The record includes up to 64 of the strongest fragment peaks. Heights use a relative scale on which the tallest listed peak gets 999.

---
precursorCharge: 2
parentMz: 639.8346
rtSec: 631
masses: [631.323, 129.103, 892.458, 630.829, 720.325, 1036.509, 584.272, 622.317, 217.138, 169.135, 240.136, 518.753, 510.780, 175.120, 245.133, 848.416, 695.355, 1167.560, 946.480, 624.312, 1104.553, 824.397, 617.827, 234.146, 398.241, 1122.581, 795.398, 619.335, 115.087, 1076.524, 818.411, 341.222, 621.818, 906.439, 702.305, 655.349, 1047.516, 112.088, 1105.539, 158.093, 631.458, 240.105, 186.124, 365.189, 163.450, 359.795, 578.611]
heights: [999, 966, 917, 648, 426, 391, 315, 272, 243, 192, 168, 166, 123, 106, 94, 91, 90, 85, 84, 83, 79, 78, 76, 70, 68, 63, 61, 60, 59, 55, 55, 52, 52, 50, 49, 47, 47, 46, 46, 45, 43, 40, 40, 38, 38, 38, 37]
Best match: QGIREAYQTGR - 99%
Modified residues: none
Mass error: +5.5 ppm
Explained intensity: 31%
Backbone bonds with an ion: 7 of 10
Protein match: DNA gyrase subunit A (gyrA, A0A1M6D0Y0)
Neutral mass: 1277.655 Da
Residues the ladder does not order: Q1-R4
Assigned peaks:
175.120	y1
624.312	y5
695.355	y6
824.397	y7
655.349	b6
818.411	b7
946.480	b8
1047.516	b9
1104.553	b10
158.093	a2
630.829	p-H2O++
631.323	p-NH3++
112.088	immonium R-NH3

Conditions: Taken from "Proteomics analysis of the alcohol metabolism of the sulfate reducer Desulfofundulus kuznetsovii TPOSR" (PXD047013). Biological source: Desulfofundulus sp. TPOSR. Experimental condition: strain: TPOSR (DSM 110707); genome: GCF_011393055.1; material: cells; treatment: methanol (20 mM) as electron donor; time: mid-exponential phase. The digesting enzyme was trypsin. Instrument = Orbitrap Exploris 480; fragmentation = HCD.